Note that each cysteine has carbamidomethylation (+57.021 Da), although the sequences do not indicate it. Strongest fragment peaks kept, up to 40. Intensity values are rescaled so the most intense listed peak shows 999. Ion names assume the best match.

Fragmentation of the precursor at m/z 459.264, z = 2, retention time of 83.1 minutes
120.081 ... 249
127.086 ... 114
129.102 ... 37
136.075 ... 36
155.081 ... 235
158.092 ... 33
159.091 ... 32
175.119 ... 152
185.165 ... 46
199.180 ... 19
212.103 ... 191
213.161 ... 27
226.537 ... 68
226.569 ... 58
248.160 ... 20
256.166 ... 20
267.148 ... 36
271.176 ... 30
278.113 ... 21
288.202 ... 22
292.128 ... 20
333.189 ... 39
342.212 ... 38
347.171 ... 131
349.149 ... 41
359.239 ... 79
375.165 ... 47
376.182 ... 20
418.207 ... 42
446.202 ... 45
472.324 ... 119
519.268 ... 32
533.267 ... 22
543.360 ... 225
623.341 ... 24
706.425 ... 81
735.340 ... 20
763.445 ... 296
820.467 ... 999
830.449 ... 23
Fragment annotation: y1 = 175.12 | y2 = 288.20 | y3 = 359.24 | y4 = 472.32 | y5 = 543.36 | y6 = 706.43 | y7 = 763.45 | y8 = 820.47 | b2 = 155.08 | b3 = 212.10 | b4 = 375.17 | b5 = 446.20 | y1-NH3 = 158.09 | y2-NH3 = 271.18 | y3-NH3 = 342.21 | a2 = 127.09 | a4 = 347.17 | a5 = 418.21 | AIA internal = 256.17 | GGY internal = 278.11 | GYA internal = 292.13 | GGYA internal = 349.15 | Imm-Y = 136.08
Peptide: PGGYAIALR
Conf.: 99%
Alternatives: -
Molecular formula: C42H68N12O11
Theoretical neutral mass: 916.5131 Da
Bond coverage: 8 of 8
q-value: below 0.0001
Observed mass: 916.513 Da
Order not shown by the fragments: none

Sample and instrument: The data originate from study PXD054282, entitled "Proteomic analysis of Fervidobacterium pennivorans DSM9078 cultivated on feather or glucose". The sample is from Fervidobacterium pennivorans DSM 9078. Recorded for this sample: strain: DSM 9078; genome: CP003260. Protein digestion was performed with trypsin. MS/MS acquired on Orbitrap Exploris 480.